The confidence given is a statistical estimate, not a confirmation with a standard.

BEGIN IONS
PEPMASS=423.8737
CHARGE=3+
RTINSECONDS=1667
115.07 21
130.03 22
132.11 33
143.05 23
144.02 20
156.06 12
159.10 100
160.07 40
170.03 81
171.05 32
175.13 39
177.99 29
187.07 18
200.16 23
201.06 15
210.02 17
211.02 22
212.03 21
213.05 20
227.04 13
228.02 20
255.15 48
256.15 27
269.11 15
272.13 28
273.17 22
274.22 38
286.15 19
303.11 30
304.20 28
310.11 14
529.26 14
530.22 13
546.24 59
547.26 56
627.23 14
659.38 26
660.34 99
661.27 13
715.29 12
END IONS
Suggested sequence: AAEEEITHDVR
Probability: 99%
Not ruled out: none
Molecular formula: C52H84N16O21
Calculated monoisotopic mass: 1268.5997 Da
Intensity explained: 15%
Bonds covered: 5 of 10
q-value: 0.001
Precursor neutral mass: 1268.599 Da
Specificity: one end was not made by the enzyme
Order taken from the database: E4-I6, T7-D9
Peak identities:
115.07,a(2)
143.05,b(2)
175.13,y(1)
210.02,y(5)³⁺
272.13,b(3)
274.22,y(2)
627.23,y(5)

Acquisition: The proteins had been digested by trypsin. Acquired with HCD fragmentation. MS2 resolution: low (0.5 m/z tolerance).